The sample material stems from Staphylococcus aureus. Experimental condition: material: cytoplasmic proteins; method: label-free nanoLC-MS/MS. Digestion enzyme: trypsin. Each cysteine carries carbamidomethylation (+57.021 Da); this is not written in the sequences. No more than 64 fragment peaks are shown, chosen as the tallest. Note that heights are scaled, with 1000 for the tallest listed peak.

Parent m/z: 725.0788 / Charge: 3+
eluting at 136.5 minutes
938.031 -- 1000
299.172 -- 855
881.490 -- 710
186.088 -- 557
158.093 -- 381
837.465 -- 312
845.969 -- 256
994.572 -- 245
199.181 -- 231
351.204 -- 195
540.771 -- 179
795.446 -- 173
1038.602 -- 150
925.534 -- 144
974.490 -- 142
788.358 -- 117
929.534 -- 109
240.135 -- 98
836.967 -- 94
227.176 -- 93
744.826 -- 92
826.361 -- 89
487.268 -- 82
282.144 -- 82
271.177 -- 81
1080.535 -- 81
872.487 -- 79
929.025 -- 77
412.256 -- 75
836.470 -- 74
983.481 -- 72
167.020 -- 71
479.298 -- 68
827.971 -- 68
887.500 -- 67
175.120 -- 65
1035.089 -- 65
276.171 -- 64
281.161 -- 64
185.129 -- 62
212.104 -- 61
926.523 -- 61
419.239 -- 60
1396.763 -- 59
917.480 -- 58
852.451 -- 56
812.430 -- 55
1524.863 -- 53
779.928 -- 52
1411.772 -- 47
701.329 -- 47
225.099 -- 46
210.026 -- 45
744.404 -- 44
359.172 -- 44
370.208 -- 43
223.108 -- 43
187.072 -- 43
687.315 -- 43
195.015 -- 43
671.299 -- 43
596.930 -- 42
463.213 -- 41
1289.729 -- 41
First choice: NAIIATGSRPIEIPNFKFGK (confidence 90%)
Mass error: +4.2 ppm
Intensity explained: 71%
Backbone bonds with an ion: 9 of 19
Order taken from the database: N1-A2, G7-R9, P10-I13, P14-F16, F18-K20
Interpreted peaks:
938.031 -- 1000 [y17^2]
299.172 -- 855 [b3]
881.490 -- 710 [y16^2]
186.088 -- 557 [b2]
158.093 -- 381 [a2]
837.465 -- 312 [y7]
845.969 -- 256 [y15^2]
994.572 -- 245 [y18^2]
199.181 -- 231 [int II-CO]
351.204 -- 195 [y3]
540.771 -- 179 [?]
795.446 -- 173 [y14^2]
1038.602 -- 150 [?]
925.534 -- 144 [?]
974.490 -- 142 [?]
788.358 -- 117 [?]
929.534 -- 109 [y17-H2O^2 iso1]
240.135 -- 98 [?]
836.967 -- 94 [y15-H2O^2]
227.176 -- 93 [int II]
744.826 -- 92 [?]
826.361 -- 89 [?]
487.268 -- 82 [int PNFK]
282.144 -- 82 [b3-NH3]
271.177 -- 81 [a3]
1080.535 -- 81 [?]
872.487 -- 79 [y16-H2O^2]
929.025 -- 77 [y17-H2O^2]
412.256 -- 75 [b4]
836.470 -- 74 [?]
983.481 -- 72 [?]
167.020 -- 71 [?]
479.298 -- 68 [y4]
827.971 -- 68 [?]
887.500 -- 67 [?]
175.120 -- 65 [?]
1035.089 -- 65 [?]
276.171 -- 64 [int FK]
281.161 -- 64 [b3-H2O]
185.129 -- 62 [int AI]
212.104 -- 61 [int PN]
926.523 -- 61 [?]
419.239 -- 60 [y7^2]
1396.763 -- 59 [?]
917.480 -- 58 [?]
852.451 -- 56 [?]
812.430 -- 55 [?]
1524.863 -- 53 [?]
779.928 -- 52 [?]
1411.772 -- 47 [?]
701.329 -- 47 [?]
225.099 -- 46 [?]
210.026 -- 45 [?]
744.404 -- 44 [?]
359.172 -- 44 [int PNF]
370.208 -- 43 [?]
223.108 -- 43 [?]
187.072 -- 43 [?]
687.315 -- 43 [?]
195.015 -- 43 [?]
671.299 -- 43 [?]
596.930 -- 42 [?]
463.213 -- 41 [?]
1289.729 -- 41 [y11]